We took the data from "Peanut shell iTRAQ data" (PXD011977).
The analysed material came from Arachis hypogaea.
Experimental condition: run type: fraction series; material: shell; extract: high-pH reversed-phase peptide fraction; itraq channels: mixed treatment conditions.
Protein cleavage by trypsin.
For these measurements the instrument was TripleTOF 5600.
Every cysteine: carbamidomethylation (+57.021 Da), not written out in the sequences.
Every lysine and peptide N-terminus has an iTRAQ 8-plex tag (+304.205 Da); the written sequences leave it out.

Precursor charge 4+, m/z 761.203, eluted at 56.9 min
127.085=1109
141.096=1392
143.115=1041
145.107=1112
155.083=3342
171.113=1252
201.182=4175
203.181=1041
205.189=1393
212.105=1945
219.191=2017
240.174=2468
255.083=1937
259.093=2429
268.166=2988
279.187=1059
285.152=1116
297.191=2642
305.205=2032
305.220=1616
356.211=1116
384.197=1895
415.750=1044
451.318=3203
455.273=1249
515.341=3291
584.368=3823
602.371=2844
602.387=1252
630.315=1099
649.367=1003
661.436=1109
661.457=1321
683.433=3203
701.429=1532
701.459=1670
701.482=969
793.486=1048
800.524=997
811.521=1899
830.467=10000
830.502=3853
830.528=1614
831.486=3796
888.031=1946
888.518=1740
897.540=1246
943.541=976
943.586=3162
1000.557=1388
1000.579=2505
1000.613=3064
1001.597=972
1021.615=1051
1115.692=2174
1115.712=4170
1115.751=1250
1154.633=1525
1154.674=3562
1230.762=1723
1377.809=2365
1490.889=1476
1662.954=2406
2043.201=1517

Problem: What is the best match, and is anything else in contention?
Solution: PLSVELGPGILGNIFDGIQRPLK, 0.99

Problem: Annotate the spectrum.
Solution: 451.32 = y1; 661.46 = y3; 1115.71 = y7; 1230.76 = y8; 1377.81 = y9; 1490.89 = y10; 831.49 = y12++; 888.03 = y13++; 1021.62 = y16++; 515.34 = b2; 602.39 = b3; 701.46 = b4; 830.50 = b5; 943.59 = b6; 1000.61 = b7; 1154.67 = b9; 800.52 = y4-NH3; 584.37 = b3-H2O; 683.43 = b4-H2O; 212.11 = internal-GPG; 268.17 = internal-LGP; 455.27 = internal-GIQR

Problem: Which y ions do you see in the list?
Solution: y1, y3, y7, y8, y9, y10, y12, y13 and y16.

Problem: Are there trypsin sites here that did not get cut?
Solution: No missed sites.